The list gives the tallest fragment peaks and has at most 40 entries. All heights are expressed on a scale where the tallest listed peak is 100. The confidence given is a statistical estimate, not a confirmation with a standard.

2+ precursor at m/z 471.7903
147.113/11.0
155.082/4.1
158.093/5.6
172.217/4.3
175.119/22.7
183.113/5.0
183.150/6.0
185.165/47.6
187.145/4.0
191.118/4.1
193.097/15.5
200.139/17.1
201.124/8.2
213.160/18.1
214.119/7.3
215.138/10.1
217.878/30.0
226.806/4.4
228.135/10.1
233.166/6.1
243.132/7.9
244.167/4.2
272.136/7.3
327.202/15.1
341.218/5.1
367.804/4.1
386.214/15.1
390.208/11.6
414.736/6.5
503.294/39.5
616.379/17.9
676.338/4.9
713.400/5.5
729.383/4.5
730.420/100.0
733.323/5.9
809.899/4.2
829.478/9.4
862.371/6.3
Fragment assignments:
y1-NH3 158.093
y1 175.119
a2 185.165
int LT-CO 187.145
int NI-CO 200.139
b2 213.160
int VN 214.119
int LT 215.138
int NI 228.135
y2-NH3 272.136
b3 327.202
int NIL 341.218
y3 390.208
y4 503.294
y5 616.379
y6-NH3 713.400
y6 730.420
Leading candidate: IVNILTNR
Reliability: 0.99
PTMs: none | Theoretical neutral mass: 941.5658 Da | Error: +0.2 ppm | Bond coverage: 5 of 7 | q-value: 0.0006 | Protein: Annexin A2 (ANXA2, P07355) | Taxon: Homo sapiens | Measured neutral mass: 941.566 Da | Peptide ends: one end was not made by the enzyme | Order not fixed by the main ion series: I1-V2, T6-N7

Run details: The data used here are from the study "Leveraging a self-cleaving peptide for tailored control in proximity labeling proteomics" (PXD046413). Source organism: Homo sapiens. Sample details: material: cells; extract: streptavidin pull-down of biotinylated proteins. The peptides come from proteins digested with trypsin. Run on Q Exactive HF. Multiply charged fragments may be listed at their singly charged m/z, since the data were charge-deconvoluted.